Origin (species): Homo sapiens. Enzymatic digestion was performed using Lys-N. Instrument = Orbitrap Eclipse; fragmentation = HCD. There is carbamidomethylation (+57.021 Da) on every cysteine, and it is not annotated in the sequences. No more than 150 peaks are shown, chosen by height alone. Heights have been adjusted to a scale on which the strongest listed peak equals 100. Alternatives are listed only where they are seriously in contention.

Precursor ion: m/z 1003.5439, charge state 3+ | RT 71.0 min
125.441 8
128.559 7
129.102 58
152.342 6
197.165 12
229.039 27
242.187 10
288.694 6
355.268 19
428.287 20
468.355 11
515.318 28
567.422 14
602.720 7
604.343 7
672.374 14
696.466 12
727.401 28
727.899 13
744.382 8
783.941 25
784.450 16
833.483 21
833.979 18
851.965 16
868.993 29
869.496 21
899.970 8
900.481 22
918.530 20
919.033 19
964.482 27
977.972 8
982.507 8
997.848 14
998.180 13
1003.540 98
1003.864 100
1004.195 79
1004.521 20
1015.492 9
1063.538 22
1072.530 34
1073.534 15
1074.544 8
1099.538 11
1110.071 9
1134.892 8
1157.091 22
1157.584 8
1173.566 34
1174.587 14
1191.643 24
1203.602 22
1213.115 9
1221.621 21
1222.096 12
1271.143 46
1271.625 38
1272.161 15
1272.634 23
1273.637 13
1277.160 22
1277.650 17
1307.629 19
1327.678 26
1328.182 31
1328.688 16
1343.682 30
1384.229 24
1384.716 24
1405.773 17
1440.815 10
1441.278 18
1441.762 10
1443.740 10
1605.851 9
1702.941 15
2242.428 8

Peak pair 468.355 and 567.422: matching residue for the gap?
A gap of 99.067 fits valine (V), residue mass 99.068.

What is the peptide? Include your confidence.
KLIIVEGCQRQGAIVAVTGDGVNDSPALK - very high

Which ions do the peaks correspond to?
y1-H2O (129.102); b2 (242.187); b3 (355.268); y4 (428.287); b4 (468.355); y5 (515.318); b5 (567.422); b6 (696.466); b13^2+ (727.401); b13^2+ isotope (727.899); y7 (744.382); b14^2+ (783.941); b15^2+ (833.483); b15^2+ isotope (833.979); b16^2+ (868.993); b16^2+ isotope (869.496); y9 (900.481); b17^2+ (918.530); b17^2+ isotope (919.033); p^3+ (1003.540); y10 (1015.492); y11 (1072.530); y11 isotope (1073.534); y11 2nd isotope (1074.544); y23^2+ (1157.091); y23^2+ isotope (1157.584); y12 (1173.566); y24^2+ (1221.621); y25^2+ (1271.143); y26^2+ (1327.678); y26^2+ isotope (1328.182); y26^2+ 2nd isotope (1328.688); y14 (1343.682); y27^2+ (1384.229)
Looks chimeric with: KSQIFSTASDNQPTVTIKVYEGERPLT, charge 3, m/z 1003.85; its peaks: b5 (604.343); y9 (1063.538); y10 (1191.643); b12 (1307.629); y12 (1405.773); y15 (1702.941)